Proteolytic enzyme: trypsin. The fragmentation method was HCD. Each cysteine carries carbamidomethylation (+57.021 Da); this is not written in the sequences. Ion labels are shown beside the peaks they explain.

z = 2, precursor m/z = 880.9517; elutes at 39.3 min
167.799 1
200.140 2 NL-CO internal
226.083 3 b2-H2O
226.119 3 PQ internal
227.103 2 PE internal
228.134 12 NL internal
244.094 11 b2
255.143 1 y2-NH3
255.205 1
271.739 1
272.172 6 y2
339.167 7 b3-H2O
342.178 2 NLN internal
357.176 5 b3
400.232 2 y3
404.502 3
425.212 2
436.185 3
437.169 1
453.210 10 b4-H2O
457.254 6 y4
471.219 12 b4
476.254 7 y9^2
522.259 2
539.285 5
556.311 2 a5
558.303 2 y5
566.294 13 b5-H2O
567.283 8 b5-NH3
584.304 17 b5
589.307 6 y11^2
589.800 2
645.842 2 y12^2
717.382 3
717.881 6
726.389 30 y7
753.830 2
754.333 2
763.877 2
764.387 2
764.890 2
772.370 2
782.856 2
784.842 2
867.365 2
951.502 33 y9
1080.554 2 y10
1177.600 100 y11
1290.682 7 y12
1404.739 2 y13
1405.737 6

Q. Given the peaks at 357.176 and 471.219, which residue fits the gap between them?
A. The match is asparagine (N): gap 114.043, residue mass 114.043.

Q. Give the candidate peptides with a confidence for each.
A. {"ENLNLPEPQPATGQPR": "99%"}

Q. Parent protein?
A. Protocadherin-12 (PCDH12, Q9NPG4), residues 861 to 876.

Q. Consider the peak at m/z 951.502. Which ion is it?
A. It is y9 at m/z 951.502: the last 9 residues (PQPATGQPR), charge 1+.

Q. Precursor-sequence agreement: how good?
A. We calculate m/z 880.9499, so the error is +2.0 ppm.